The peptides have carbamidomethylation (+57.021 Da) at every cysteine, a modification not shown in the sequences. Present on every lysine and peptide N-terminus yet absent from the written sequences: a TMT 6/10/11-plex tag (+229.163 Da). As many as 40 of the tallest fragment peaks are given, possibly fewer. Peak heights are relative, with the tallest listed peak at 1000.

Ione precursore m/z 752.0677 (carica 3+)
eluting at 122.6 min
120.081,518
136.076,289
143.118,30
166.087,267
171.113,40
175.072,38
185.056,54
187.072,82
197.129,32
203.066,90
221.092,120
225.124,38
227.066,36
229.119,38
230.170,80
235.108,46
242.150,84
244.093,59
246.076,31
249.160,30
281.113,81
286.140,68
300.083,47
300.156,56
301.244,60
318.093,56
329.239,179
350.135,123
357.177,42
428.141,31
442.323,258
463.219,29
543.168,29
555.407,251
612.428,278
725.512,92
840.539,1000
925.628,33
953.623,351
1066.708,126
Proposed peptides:
1) VLIGLDLLYGELQDSDDF, probability 0.90
Modifications: only the fixed ones
Formula: C100[13C]4H161N20[15N]O34
Precursor mass error: +8.6 ppm
Explained intensity: 95%
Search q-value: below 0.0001
From protein: Circadian clock oscillator protein KaiB (kaiB, Q79PF5)
Protein positions: 85-102
Precursor neutral mass: 2253.181 Da
Stretches of unproven order: Y9-D16
Ion assignments: 840.54 -> b6 | 120.08 -> Imm-F | 953.62 -> b7 | 136.08 -> Imm-Y | 612.43 -> b4 | 166.09 -> y1 | 442.32 -> b2 | 555.41 -> b3 | 329.24 -> b1 | 1066.71 -> b8 | 350.14 -> YGE internal | 221.09 -> YG internal | 725.51 -> b5 | 203.07 -> DS internal | 242.15 -> LQ internal | 187.07 -> GE internal | 281.11 -> y2 | 230.17 -> cleaved tag | 286.14 -> GLD internal | 301.24 -> a1 | 244.09 -> QD internal | 318.09 -> DSD internal | 300.16 -> GEL internal | 185.06 -> DS-18 internal | 300.08 -> DSD-18 internal | 357.18 -> LQD internal | 171.11 -> IG internal | 175.07 -> DS-28 internal | 229.12 -> LD internal | 925.63 -> a7 | 143.12 -> IG-28 internal | 463.22 -> LYGE internal

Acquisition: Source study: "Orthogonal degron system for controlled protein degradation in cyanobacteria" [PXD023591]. The specimen is from Synechococcus elongatus PCC 7942 = FACHB-805. Cleaved with trypsin.